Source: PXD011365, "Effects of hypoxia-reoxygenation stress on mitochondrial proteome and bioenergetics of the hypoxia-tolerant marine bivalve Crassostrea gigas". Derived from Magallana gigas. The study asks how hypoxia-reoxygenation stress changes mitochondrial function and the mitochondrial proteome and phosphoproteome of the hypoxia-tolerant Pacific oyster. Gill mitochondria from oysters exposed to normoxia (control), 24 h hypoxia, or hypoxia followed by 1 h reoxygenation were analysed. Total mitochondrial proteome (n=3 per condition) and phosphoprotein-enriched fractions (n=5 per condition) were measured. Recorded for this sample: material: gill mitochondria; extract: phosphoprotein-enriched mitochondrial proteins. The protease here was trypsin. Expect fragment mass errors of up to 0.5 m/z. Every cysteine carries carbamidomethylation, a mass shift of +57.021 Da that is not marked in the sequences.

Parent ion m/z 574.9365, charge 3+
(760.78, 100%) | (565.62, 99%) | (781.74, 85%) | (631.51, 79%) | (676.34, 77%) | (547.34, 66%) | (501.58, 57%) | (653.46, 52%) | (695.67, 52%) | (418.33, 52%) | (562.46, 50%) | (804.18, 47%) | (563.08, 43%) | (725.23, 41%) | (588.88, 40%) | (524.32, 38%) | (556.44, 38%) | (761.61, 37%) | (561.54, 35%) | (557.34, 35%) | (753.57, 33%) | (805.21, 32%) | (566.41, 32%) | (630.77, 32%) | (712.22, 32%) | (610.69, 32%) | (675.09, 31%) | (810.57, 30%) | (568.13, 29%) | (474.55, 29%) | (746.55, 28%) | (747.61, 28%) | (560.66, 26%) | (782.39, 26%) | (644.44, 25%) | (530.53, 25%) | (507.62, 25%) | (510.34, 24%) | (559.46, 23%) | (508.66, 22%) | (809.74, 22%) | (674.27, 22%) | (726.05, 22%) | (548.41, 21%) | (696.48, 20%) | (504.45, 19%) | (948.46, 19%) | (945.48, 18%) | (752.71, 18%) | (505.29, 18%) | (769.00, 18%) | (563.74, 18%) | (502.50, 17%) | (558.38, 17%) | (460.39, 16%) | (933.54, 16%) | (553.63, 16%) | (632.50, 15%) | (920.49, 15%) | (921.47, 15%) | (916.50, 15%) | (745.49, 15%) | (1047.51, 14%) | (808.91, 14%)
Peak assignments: 418.33 -> y4, 547.34 -> y5, 676.34 -> y6, 510.34 -> y9 2+, 712.22 -> y12 2+, 769.00 -> y13 2+, 948.46 -> b7, 1047.51 -> b8, 524.32 -> b8 2+, 588.88 -> b9 2+, 653.46 -> b10 2+, 548.41 -> y5 iso1
Proposed sequence: WIKFEEDVEEGGER
Estimated probability: 99%
Chemical formula: C76H111N19O27; Matched intensity: 21%; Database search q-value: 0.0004